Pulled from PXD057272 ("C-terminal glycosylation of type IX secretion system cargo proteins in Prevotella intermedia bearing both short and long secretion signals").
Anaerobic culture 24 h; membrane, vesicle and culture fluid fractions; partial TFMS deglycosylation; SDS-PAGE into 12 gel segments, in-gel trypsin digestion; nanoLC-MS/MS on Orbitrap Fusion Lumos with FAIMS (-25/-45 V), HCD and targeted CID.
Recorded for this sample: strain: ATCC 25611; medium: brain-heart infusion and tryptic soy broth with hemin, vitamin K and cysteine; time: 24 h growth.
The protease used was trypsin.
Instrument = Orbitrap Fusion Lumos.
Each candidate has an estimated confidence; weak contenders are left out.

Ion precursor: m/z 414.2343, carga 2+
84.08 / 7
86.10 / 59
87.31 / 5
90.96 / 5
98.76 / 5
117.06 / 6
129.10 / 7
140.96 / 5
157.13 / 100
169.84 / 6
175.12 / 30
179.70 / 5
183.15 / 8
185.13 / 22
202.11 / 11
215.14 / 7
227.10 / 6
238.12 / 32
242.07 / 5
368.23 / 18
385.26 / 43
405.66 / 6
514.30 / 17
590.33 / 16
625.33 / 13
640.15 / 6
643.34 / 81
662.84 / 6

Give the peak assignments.
ion	m/z
a2	157.13
y5	643.34
Imm-L/I	86.10
y3	385.26
y1	175.12
b2	185.13
y3-NH3	368.23
y4	514.30
y5-H2O	625.33
EP internal	227.10

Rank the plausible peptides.
AIEEPLR (very high, 99%)